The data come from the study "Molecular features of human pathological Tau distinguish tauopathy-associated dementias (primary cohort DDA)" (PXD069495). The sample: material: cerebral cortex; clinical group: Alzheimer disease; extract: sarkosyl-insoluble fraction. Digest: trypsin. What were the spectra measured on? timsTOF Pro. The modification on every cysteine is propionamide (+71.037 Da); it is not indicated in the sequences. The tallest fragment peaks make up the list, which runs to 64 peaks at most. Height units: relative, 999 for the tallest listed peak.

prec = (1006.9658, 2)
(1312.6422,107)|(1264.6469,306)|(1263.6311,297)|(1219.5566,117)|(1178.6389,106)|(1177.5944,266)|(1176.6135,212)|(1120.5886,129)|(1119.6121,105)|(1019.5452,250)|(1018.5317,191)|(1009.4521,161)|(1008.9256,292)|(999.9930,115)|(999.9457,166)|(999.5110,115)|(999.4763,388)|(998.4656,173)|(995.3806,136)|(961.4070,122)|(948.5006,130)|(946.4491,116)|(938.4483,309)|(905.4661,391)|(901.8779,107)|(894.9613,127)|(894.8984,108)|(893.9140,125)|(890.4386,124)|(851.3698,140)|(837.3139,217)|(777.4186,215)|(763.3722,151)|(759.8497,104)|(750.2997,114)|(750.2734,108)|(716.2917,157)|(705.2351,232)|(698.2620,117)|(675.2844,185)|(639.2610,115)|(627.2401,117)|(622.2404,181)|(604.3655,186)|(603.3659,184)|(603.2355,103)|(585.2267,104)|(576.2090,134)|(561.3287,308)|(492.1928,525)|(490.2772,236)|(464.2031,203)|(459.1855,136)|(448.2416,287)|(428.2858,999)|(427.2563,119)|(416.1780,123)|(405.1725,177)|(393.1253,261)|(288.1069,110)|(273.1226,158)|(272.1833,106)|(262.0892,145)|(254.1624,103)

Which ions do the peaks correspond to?
b4+ = 492.1928, y8+ = 905.4661, y5+ = 561.3287, y12+ = 1263.6311, y4+ = 448.2416, b3+ = 393.1253, b7+ = 837.3139, y11+ = 1176.6135, a4+ = 464.2031, y9+ = 1018.5317, parent-NH3++ = 998.4656, b2+ = 262.0892, b9+ = 995.3806, b6+ = 750.2734, b5-H2O+ = 603.2355

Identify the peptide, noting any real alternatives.
SCMVEESGTLESQLEATK (prob. 0.99)

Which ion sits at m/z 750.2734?
m/z 750.2734 = b6+; the first 6 residues (SCMVEE), charge 1+.